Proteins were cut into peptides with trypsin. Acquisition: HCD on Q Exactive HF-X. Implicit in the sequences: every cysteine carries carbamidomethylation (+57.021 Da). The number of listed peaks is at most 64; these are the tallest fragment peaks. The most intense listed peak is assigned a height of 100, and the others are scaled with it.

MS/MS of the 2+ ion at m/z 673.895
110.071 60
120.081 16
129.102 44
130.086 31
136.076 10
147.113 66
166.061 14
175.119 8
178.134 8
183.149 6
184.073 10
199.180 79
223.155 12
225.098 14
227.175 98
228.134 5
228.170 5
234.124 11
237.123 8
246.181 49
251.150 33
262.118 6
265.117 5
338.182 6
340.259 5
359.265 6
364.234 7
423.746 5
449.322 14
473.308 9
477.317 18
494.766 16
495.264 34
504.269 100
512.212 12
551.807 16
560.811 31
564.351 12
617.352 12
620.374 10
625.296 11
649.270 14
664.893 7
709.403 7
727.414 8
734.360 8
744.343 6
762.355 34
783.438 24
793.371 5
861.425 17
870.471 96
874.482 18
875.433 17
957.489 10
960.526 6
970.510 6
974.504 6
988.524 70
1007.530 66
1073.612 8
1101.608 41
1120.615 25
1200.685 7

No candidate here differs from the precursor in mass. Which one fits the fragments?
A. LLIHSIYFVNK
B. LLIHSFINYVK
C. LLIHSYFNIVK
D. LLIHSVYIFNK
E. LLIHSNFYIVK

C, sequence LLIHSYFNIVK.

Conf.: 99%
Labelled peaks: immonium H (110.07), immonium F (120.08), y1-H2O (129.10), y1-NH3 (130.09), immonium Y (136.08), y1 (147.11), a2 (199.18), internal-IH-CO (223.16), internal-HS (225.10), b2 (227.18), internal-NI (228.13), y2-H2O (228.17), internal-FN-CO (234.12), y2 (246.18), internal-IH (251.15), internal-FN (262.12), internal-IHS (338.18), b3 (340.26), y3 (359.27), internal-LIH (364.23), a4 (449.32), y4 (473.31), b4 (477.32), b8(2+) (494.77), y8-H2O(2+) (495.26), y8(2+) (504.27), internal-SYFN (512.21), y9-H2O(2+) (551.81), y9(2+) (560.81), b5 (564.35), y10(2+) (617.35), y5 (620.37), precursor-H2O(2+) (664.89), b6-H2O (709.40), b6 (727.41), y6 (783.44), y7 (870.47), b7 (874.48), a8 (960.53), b8-H2O (970.51), b8 (988.52), y8 (1007.53), a9 (1073.61), b9 (1101.61), y9 (1120.62), b10 (1200.69)